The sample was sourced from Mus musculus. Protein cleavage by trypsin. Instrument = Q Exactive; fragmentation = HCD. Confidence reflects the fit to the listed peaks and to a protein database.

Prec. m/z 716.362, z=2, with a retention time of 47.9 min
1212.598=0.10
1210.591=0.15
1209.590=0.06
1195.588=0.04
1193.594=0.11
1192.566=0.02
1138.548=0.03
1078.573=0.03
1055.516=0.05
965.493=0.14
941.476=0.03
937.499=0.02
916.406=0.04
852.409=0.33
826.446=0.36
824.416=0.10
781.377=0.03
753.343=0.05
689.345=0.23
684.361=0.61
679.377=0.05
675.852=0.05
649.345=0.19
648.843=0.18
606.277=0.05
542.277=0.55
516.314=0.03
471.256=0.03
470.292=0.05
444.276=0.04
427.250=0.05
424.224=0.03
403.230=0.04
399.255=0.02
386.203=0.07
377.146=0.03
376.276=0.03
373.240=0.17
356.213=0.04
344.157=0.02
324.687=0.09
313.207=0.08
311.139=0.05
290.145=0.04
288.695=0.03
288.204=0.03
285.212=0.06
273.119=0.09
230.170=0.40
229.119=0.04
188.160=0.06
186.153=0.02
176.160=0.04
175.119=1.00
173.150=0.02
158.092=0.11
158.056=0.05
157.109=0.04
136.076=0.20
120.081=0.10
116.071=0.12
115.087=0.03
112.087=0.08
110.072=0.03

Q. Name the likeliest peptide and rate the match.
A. [TMT6plex]-M[Oxidation]NDFYILDR
Chance of being right: 0.99

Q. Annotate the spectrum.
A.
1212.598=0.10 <none>
1210.591=0.15 <none>
1209.590=0.06 <none>
1195.588=0.04 <none>
1193.594=0.11 <none>
1192.566=0.02 <none>
1138.548=0.03 <none>
1078.573=0.03 <b7-CH4SO>
1055.516=0.05 <y8>
965.493=0.14 <b6-CH4SO>
941.476=0.03 <y7>
937.499=0.02 <none>
916.406=0.04 <b5>
852.409=0.33 <b5-CH4SO>
826.446=0.36 <y6>
824.416=0.10 <none>
781.377=0.03 <none>
753.343=0.05 <b4>
689.345=0.23 <b4-CH4SO>
684.361=0.61 <precursor-CH4SO++>
679.377=0.05 <y5>
675.852=0.05 <none>
649.345=0.19 <none>
648.843=0.18 <none>
606.277=0.05 <b3>
542.277=0.55 <b3-CH4SO>
516.314=0.03 <y4>
471.256=0.03 <none>
470.292=0.05 <none>
444.276=0.04 <none>
427.250=0.05 <b2-CH4SO>
424.224=0.03 <FYI internal>
403.230=0.04 <y3>
399.255=0.02 <none>
386.203=0.07 <y3-NH3>
377.146=0.03 <NDF internal>
376.276=0.03 <none>
373.240=0.17 <none>
356.213=0.04 <none>
344.157=0.02 <none>
324.687=0.09 <none>
313.207=0.08 <none>
311.139=0.05 <none>
290.145=0.04 <y2>
288.695=0.03 <none>
288.204=0.03 <none>
285.212=0.06 <none>
273.119=0.09 <y2-NH3>
230.170=0.40 <cleaved tag>
229.119=0.04 <none>
188.160=0.06 <none>
186.153=0.02 <none>
176.160=0.04 <none>
175.119=1.00 <y1>
173.150=0.02 <none>
158.092=0.11 <y1-NH3>
158.056=0.05 <none>
157.109=0.04 <y1-H2O>
136.076=0.20 <imm Y>
120.081=0.10 <imm F>
116.071=0.12 <none>
115.087=0.03 <none>
112.087=0.08 <imm R-NH3>
110.072=0.03 <none>